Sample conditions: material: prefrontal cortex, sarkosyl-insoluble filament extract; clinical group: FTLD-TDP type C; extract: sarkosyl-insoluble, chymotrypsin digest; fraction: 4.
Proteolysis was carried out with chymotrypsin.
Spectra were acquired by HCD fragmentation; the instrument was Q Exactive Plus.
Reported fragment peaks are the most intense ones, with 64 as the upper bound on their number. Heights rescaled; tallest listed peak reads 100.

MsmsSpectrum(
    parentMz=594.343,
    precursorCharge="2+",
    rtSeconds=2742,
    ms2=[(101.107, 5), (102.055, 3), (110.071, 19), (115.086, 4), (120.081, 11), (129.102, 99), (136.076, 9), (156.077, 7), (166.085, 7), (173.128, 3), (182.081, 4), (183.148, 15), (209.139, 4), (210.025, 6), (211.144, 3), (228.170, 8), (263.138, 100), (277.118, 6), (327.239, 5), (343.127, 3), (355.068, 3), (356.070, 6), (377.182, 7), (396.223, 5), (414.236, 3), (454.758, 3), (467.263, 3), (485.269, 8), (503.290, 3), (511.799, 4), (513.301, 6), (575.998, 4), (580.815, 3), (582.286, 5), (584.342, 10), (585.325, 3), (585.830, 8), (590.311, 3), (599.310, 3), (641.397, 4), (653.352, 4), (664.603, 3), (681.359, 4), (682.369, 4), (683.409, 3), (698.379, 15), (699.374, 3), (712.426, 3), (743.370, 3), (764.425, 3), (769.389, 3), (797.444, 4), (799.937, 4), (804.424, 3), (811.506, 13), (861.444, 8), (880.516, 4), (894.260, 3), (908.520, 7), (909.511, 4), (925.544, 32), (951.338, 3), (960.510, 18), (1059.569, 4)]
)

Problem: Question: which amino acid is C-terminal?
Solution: Phenylalanine, i.e. F.

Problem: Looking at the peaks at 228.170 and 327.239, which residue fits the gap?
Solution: The two peaks differ by 99.069; this matches valine (V), residue mass 99.068.

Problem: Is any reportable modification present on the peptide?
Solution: The answer is no.

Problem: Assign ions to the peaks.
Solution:
- 166.085: y1 +F
- 263.138: y2 +P
- 377.182: y3 +N
- 804.424: y7
- 861.444: y8 +G
- 960.510: y9 +V
- 1059.569: y10 +V
- 228.170: b2 +KV
- 327.239: b3 +V
- 513.301: b5 +GE
- 641.397: b6 +K
- 712.426: b7 +A
- 811.506: b8 +V
- 925.544: b9 +N
- 511.799: b10²⁺ +P
- 211.144: b2-NH3
- 908.520: b9-NH3
- 454.758: b9-NH3²⁺
- 503.290: b10-NH3²⁺
- 101.107: a1
- 585.830: p-NH3²⁺
- 414.236: VGEK internal
- 102.055: imm E
- 120.081: imm F

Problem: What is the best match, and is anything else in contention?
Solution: KVVGEKAVNPF, 99%